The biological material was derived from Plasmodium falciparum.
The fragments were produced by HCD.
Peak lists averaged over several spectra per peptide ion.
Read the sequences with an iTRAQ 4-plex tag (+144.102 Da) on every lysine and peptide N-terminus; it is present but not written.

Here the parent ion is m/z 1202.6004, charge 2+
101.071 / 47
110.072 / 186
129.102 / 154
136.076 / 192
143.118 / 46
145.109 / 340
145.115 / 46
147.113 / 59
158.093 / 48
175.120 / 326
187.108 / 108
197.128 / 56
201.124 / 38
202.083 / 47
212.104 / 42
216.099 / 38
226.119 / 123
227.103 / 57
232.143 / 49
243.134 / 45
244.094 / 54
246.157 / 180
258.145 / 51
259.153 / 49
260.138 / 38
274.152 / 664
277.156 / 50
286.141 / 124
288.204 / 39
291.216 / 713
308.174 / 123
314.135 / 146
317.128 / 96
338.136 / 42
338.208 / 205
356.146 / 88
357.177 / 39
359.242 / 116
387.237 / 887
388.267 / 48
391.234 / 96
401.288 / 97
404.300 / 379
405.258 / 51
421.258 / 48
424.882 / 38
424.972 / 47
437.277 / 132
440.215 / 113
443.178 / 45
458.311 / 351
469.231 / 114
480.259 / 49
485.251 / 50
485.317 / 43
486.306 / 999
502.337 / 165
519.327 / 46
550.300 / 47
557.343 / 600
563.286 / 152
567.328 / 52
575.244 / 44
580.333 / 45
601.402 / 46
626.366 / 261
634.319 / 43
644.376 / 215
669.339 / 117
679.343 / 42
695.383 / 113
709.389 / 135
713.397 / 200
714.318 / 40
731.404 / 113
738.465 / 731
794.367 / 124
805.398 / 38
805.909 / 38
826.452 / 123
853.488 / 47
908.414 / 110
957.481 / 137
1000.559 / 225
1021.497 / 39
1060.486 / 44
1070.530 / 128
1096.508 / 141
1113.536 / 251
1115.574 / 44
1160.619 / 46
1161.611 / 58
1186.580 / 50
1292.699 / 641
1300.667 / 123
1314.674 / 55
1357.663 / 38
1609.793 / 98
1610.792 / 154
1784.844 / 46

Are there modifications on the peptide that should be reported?
Reportable modification: yes; oxidation on M9.

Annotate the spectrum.
175.120 [y1], 288.204 [y2], 401.288 [y3], 502.337 [y4], 601.402 [y5], 738.465 [y6], 853.488 [y7], 1000.559 [y8], 1300.667 [y11], 274.152 [b1], 387.237 [b2], 486.306 [b3], 557.343 [b4], 644.376 [b5], 731.404 [b6], 158.093 [y1-NH3], 1609.793 [y14-CH4SO], 626.366 [b5-H2O], 713.397 [b6-H2O], 246.157 [a1], 359.242 [a2], 458.311 [a3], 201.124 [int VT], 216.099 [int QD-CO], 227.103 [int PE], 244.094 [int QD], 258.145 [int VAS], 314.135 [int SPE], 101.071 [Imm-Q], 110.072 [Imm-H], 145.109 [intact tag], 1610.792 [y14-CH4SO M+1]

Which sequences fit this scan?
ELVASSPEM[+15.9949]GQDFDHVTLLR - very strong